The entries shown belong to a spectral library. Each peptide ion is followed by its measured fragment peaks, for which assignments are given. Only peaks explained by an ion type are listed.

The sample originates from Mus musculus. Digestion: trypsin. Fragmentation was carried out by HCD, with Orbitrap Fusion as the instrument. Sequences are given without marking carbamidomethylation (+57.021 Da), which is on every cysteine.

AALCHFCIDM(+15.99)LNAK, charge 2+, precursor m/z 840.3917
- 1264.580;236 y10
- 1235.483;290 b10
- 1171.501;443 b10-CH4SO
- 1127.519;442 y9
- 1088.469;1000 b9
- 1063.526;869 y9-CH4SO
- 980.454;426 y8
- 973.447;425 b8
- 916.455;736 y8-CH4SO
- 860.360;654 b7
- 769.355;193 y12 2+
- 707.345;313 y6
- 700.323;757 b6
- 672.330;538 a6
- 643.343;439 y6-CH4SO
- 632.795;228 y10 2+
- 600.796;415 y10-CH4SO 2+
- 592.306;322 y5
- 558.249;229 int. LCHF
- 553.258;687 b5
- 544.742;357 b9 2+
- 528.314;562 y5-CH4SO
- 525.261;738 a5
- 445.281;317 y4
- 445.169;357 int. CHF
- 416.190;210 b4
- 411.184;210 int. LCH
- 332.193;880 y3
- 315.166;412 y3-NH3
- 298.098;481 int. CH
- 285.136;351 int. HF
- 263.070;256 int. DM(+15.99)
- 257.140;222 int. HF-CO
- 256.165;569 b3
- 218.150;997 y2
- 147.112;943 y1
- 143.083;209 b2
How sure: high

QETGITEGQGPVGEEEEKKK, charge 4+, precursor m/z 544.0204
- 1229.641;124 y11
- 1172.617;120 y10
- 1075.569;239 y9
- 976.500;1000 y8
- 958.489;94 y18 2+
- 919.474;113 y7
- 790.433;225 y6
- 763.380;98 y14-H2O 2+
- 707.866;204 y13 2+
- 699.349;90 y13-NH3 2+
- 670.843;266 y12-NH3 2+
- 670.357;91 y12-H2O 2+
- 661.391;145 y5
- 630.314;97 b6
- 615.325;718 y11 2+
- 612.304;259 b6-H2O
- 606.316;111 y11-H2O 2+
- 586.815;416 y10 2+
- 538.287;113 y9 2+
- 532.349;138 y4
- 529.268;320 b5
- 511.252;246 b5-H2O
- 501.268;159 a5
- 488.752;331 y8 2+
- 416.179;284 b4
- 403.304;160 y3
- 399.158;286 b4-NH3
- 398.168;277 b4-H2O
- 342.133;102 b3-NH3
- 288.121;90 int. ETG
- 275.207;196 y2
- 258.108;150 b2
- 257.197;159 y2-H2O
- 254.150;190 int. GPV
- 241.082;181 b2-NH3
- 231.097;234 int. ET
- 230.112;93 a2
- 213.087;180 int. ET-H2O
- 203.102;133 int. ET-CO
- 187.072;121 int. EG
- 186.086;247 int. GQ
- 169.060;185 int. EG-H2O
How sure: high

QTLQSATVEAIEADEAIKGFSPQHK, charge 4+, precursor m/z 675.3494
- 1427.723;134 y13
- 1112.620;198 y10
- 1041.581;269 y9
- 940.475;138 b9-H2O
- 935.474;223 y17 2+
- 928.500;847 y8
- 870.953;368 y16 2+
- 835.431;400 y15 2+
- 811.425;191 b8-H2O
- 800.406;1000 y7
- 782.401;199 y7-H2O
- 778.890;658 y14 2+
- 770.383;222 y14-NH3 2+
- 769.881;211 y14-H2O 2+
- 743.384;160 y6
- 730.375;267 b7
- 714.368;549 y13 2+
- 712.364;599 b7-H2O
- 678.855;129 y12 2+
- 621.335;139 y11 2+
- 596.314;350 y5
- 558.285;131 b5
- 541.268;174 b5-NH3
- 540.276;167 b5-H2O
- 509.283;478 y4
- 471.253;214 b4
- 454.235;183 b4-NH3
- 453.250;168 b4-H2O
- 387.154;231 int. ADEA
- 343.197;185 b3
- 316.115;364 int. EAD
- 314.173;177 int. EAI
- 284.174;407 y2
- 266.162;214 y2-H2O
- 243.135;204 int. IE
- 230.116;127 b2
- 229.119;246 int. VE
- 215.139;136 int. TL
- 201.124;180 int. TV
- 201.087;205 int. EA
- 173.128;185 int. TV-CO
How sure: high

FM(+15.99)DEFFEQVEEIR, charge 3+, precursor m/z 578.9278
- 902.453;171 y7
- 884.445;84 y7-H2O
- 833.321;90 b6
- 815.307;45 b6-H2O
- 773.415;380 y6
- 769.316;55 b6-CH4SO
- 756.391;321 y6-NH3
- 755.404;115 y6-H2O
- 686.250;289 b5
- 668.242;81 b5-H2O
- 658.255;143 a5
- 645.356;798 y5
- 622.250;118 b5-CH4SO
- 546.287;1000 y4
- 539.185;417 b4
- 528.277;148 y4-H2O
- 521.173;132 b4-H2O
- 424.186;71 int. EFF
- 417.246;311 y3
- 410.138;252 b3
- 399.236;48 y3-H2O
- 392.128;240 b3-H2O
- 378.203;99 y6-H2O 2+
- 358.161;57 int. VEE
- 346.138;72 b3-CH4SO
- 295.112;207 b2
- 288.202;639 y2
- 277.117;141 int. EF
- 271.176;132 y2-NH3
- 263.068;149 int. M(+15.99)D
- 259.093;120 int. EE
- 258.107;63 int. EQ
- 249.122;69 int. EF-CO
- 240.097;151 int. EQ-H2O
- 231.111;56 b2-CH4SO
- 229.117;59 int. VE
- 175.118;409 y1
- 158.091;95 y1-NH3
How sure: high